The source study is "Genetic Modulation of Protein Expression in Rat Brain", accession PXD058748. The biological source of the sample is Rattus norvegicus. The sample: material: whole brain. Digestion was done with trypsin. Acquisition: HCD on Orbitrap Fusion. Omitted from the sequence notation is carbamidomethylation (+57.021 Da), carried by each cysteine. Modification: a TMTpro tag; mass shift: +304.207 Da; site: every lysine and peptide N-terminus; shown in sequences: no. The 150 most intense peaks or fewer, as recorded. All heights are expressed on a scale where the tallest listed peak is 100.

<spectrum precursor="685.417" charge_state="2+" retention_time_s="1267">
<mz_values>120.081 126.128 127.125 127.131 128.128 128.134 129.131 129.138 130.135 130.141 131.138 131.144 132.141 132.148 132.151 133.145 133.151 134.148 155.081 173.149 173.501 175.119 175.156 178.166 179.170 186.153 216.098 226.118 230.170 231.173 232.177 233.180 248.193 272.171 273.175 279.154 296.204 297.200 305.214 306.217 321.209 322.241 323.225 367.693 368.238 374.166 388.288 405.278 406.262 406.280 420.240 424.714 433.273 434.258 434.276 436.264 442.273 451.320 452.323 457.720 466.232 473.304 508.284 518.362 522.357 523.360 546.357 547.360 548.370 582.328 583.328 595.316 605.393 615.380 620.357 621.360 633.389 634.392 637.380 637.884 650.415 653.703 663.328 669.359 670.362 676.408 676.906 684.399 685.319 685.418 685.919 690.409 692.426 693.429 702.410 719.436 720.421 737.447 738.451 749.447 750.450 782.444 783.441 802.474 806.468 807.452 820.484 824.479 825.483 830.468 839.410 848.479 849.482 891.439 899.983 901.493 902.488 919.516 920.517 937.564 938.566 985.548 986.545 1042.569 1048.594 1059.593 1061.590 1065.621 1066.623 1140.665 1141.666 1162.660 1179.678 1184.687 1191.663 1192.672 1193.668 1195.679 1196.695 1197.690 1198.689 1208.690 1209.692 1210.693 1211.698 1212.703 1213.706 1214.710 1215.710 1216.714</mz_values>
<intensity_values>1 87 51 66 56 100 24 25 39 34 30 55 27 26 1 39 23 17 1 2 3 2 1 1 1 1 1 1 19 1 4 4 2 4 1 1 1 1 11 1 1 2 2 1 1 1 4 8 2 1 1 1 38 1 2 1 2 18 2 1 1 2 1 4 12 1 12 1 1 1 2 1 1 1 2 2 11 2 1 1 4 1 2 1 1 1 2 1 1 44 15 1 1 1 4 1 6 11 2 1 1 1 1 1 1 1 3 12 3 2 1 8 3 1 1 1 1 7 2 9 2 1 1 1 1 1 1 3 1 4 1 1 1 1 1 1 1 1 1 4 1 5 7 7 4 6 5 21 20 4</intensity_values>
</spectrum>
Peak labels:
451.32,y_1 +K
522.36,y_2 +A
650.42,y_3 +Q
737.45,y_4 +S
824.48,y_5 +S
937.56,y_6 +I
433.27,b_1 +Q
546.36,b_2 +I
633.39,b_3 +S
720.42,b_4 +S
848.48,b_5 +Q
919.52,b_6 +A
719.44,y_4-H2O
806.47,y_5-H2O
807.45,y_5-NH3
615.38,b_3-H2O
702.41,b_4-H2O
830.47,b_5-H2O
902.49,b_6-NH3
405.28,a_1
518.36,a_2
605.39,a_3
692.43,a_4
820.48,a_5
676.41,prec-H2O²⁺
676.91,prec-NH3²⁺
685.42,prec²⁺
216.10,internal SQ
374.17,internal SSQA
305.21,tag ion
126.13,reporter
127.13,reporter
127.13,reporter
128.13,reporter
128.13,reporter
129.13,reporter
129.14,reporter
130.14,reporter
130.14,reporter
131.14,reporter
131.14,reporter
132.14,reporter
132.15,reporter
132.15,reporter
133.15,reporter
133.15,reporter
134.15,reporter
306.22,tag ion isotope
406.28,a_1 isotope
434.28,b_1 isotope
452.32,y_1 isotope
523.36,y_2 isotope
547.36,b_2 isotope
634.39,b_3 isotope
685.92,prec²⁺ isotope
693.43,a_4 isotope
738.45,y_4 isotope
825.48,y_5 isotope
849.48,b_5 isotope
920.52,b_6 isotope
938.57,y_6 isotope
Ranking:
#1 QISSQAK | 99%
Modifications: only the fixed ones; From protein: Alpha-galactosidase (Gla, A0ABK0LNX9); Protein's organism: Rattus norvegicus; Residues the ladder does not order: none